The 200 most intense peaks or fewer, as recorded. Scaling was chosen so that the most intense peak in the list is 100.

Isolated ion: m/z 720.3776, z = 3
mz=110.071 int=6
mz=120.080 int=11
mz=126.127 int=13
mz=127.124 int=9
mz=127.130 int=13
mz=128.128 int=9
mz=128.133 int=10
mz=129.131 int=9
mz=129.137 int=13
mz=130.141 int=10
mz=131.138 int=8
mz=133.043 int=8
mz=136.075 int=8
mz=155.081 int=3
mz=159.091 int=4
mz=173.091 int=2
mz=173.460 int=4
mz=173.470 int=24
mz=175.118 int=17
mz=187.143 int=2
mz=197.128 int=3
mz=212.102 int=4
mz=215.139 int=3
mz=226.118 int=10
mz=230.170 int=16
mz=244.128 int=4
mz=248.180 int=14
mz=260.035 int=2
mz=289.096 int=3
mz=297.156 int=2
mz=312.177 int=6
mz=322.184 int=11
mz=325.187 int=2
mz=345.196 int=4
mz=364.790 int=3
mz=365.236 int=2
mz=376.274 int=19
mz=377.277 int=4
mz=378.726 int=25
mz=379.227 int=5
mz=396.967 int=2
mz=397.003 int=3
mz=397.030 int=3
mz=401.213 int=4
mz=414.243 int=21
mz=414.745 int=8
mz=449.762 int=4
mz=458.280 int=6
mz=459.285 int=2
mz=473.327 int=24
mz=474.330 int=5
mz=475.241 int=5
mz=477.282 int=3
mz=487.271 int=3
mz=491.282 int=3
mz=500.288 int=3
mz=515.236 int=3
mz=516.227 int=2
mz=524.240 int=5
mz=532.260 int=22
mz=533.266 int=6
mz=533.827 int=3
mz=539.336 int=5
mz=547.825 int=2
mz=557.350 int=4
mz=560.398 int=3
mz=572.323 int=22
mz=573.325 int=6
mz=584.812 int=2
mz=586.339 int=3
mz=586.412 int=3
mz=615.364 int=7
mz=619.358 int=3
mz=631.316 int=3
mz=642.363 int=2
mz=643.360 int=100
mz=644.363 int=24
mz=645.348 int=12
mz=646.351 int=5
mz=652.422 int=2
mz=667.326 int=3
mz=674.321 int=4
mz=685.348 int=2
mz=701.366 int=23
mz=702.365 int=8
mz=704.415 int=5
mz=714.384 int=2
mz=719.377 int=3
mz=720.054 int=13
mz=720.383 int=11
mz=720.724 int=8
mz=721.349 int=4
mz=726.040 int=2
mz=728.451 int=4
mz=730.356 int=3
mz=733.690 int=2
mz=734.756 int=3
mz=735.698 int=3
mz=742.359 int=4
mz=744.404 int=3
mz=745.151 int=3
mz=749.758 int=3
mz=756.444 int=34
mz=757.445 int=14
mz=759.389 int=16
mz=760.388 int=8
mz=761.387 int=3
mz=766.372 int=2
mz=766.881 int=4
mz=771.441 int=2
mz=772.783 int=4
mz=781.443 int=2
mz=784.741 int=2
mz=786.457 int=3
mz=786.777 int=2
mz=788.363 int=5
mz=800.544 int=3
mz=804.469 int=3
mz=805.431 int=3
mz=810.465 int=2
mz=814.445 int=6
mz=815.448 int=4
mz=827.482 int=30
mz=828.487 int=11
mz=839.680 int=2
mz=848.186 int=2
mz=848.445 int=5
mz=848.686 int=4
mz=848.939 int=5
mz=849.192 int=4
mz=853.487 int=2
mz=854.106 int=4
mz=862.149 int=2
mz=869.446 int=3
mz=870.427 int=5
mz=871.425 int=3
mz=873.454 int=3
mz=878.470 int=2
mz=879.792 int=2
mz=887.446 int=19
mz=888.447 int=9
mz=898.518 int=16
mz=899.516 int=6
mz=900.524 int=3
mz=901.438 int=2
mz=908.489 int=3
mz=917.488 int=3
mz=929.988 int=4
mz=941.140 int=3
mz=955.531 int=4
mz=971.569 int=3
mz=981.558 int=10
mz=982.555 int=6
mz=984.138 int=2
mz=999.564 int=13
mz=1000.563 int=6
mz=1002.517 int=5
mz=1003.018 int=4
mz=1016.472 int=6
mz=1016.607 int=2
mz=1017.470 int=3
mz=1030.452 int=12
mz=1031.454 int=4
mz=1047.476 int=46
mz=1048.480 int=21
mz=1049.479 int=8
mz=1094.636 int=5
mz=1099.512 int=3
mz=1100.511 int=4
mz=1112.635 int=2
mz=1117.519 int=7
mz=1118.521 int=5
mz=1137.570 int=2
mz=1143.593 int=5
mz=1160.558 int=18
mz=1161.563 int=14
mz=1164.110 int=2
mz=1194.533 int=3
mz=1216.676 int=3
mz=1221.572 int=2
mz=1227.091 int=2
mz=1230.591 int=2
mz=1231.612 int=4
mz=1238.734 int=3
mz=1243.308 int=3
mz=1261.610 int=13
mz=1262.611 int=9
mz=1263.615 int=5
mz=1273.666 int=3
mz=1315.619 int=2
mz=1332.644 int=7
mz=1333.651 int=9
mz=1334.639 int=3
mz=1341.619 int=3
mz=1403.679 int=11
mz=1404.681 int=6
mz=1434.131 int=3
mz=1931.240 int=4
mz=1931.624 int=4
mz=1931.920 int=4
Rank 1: (tmt)-DLNAIAATLC(cam)QNLGYHR - 0.99
Modified residues: a TMT 6/10/11-plex tag on the N-terminus and carbamidomethylation on C10; Formula: C90[13C]4H152N27[15N]O28S; Share of listed intensity explained: 59%; Bond coverage: 16 of 16; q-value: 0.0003; Protein: Zn(2)-C6 fungal-type domain-containing protein (CTHT_0011190, G0S0T7); Organism: Chaetomium thermophilum; Order not fixed by the main ion series: none
Peak labels: y1+ +R 175.118 | y2+ +H 312.177 | y3+ +Y 475.241 | y4+ +G 532.260 | y5+ +L 645.348 | y6+ +N 759.389 | y7+ +Q 887.446 | y8+ +C(cam) 1047.476 | y8++ 524.240 | y9+ +L 1160.558 | y10+ +T 1261.610 | y11+ +A 1332.644 | y12+ +A 1403.679 | b1+ +(tmt)-D 345.196 | b2+ +L 458.280 | b3+ +N 572.323 | b4+ +A 643.360 | b5+ +I 756.444 | b6+ +A 827.482 | b7+ +A 898.518 | b8+ +T 999.564 | y4-NH3+ 515.236 | y6-NH3+ 742.359 | y7-NH3+ 870.427 | y8-NH3+ 1030.452 | y11-NH3+ 1315.619 | b8-H2O+ 981.558 | b9-H2O+ 1094.636 | a4+ 615.364 | a5+ 728.451 | a8+ 971.569 | int. AT-H2O 155.081 | int. AT 173.091 | int. TL-CO 187.143 | int. TL-H2O 197.128 | int. TL 215.139 | int. AAT-H2O 226.118 | int. AAT 244.128 | int. C(cam)Q 289.096 | Imm-H 110.071 | Imm-C(cam) 133.043 | Imm-Y 136.075 | intact tag 230.170 | tag reporter 126.127 | tag reporter 127.124 | tag reporter 127.130 | tag reporter 128.128 | tag reporter 128.133 | tag reporter 129.131 | tag reporter 129.137 | tag reporter 130.141 | tag reporter 131.138 | b2+ 13C 459.285 | y4+ 13C 533.266 | b3+ 13C 573.325 | b4+ 13C 644.363 | y5+ 13C 646.351 | b5+ 13C 757.445 | y6+ 13C 760.388 | y6+ 13C2 761.387 | b6+ 13C 828.487 | y7-NH3+ 13C 871.425 | y7+ 13C 888.447 | b7+ 13C 899.516 | b7+ 13C2 900.524 | b8-H2O+ 13C 982.555 | b8+ 13C 1000.563 | y8-NH3+ 13C 1031.454 | y8+ 13C 1048.480 | y8+ 13C2 1049.479 | y9+ 13C 1161.563 | y10+ 13C 1262.611 | y10+ 13C2 1263.615 | y11+ 13C 1333.651 | y12+ 13C 1404.681
Looks chimeric with: (tmt)-DVDDNLDTIQTLLPK(tmt) [z=3] - y1+ 376.274 | y2+ 473.327 | y3+ 586.412 | b4+ 674.321 | b5+ 788.363 | y5+ 800.544 | b7+ 1016.472 | b8+ 1117.519

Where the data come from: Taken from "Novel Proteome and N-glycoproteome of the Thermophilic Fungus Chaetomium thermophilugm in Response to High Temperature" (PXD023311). Organism: Thermochaetoides thermophila. The digest was prepared with trypsin. Spectra were acquired by HCD fragmentation; the instrument was Q Exactive Plus.